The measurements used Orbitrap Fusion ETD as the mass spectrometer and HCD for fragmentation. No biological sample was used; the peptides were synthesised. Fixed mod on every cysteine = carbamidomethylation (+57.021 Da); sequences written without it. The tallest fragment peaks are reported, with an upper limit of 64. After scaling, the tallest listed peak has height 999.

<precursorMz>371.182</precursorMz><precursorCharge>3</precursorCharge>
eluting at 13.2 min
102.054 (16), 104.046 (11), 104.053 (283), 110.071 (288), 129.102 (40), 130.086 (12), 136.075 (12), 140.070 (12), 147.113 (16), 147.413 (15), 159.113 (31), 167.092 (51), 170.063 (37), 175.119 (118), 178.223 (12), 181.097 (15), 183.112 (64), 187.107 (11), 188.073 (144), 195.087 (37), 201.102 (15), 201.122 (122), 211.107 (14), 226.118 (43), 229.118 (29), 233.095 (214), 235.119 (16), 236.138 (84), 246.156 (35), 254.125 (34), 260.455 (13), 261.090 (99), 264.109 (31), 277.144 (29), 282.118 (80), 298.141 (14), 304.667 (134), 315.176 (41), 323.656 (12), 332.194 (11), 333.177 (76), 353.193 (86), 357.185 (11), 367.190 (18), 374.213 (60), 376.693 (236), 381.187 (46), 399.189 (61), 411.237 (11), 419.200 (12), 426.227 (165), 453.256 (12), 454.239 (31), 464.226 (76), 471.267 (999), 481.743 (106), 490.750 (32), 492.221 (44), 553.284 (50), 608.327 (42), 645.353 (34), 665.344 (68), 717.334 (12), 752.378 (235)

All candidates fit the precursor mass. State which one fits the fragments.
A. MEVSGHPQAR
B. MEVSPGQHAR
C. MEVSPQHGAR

MEVSGHPQAR, labeled A. b and y ions that find a matching peak: 14 for A, 9 for B and 9 for C.

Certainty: 99%
Fragment ions: y1 at 175.12; y2 at 246.16; y3 at 374.21; y4 at 471.27; y4 2+ at 236.14; y5 at 608.33; y5 2+ at 304.67; y6 at 665.34; y6 2+ at 333.18; y7 at 752.38; y7 2+ at 376.69; y8 2+ at 426.23; y9 2+ at 490.75; b2 at 261.09; y3-NH3 at 357.19; y4-H2O at 453.26; y4-NH3 at 454.24; y9-H2O 2+ at 481.74; a2 at 233.10; int. VS-CO at 159.11; int. GH-CO at 167.09; int. VS at 187.11; int. GH at 195.09; int. EV-CO at 201.12; int. EV-H2O at 211.11; int. PQ at 226.12; int. EV at 229.12; int. HP at 235.12; int. SGH-H2O at 264.11; int. SGH at 282.12; int. VSGH at 381.19; immonium E at 102.05; immonium M at 104.05; immonium H at 110.07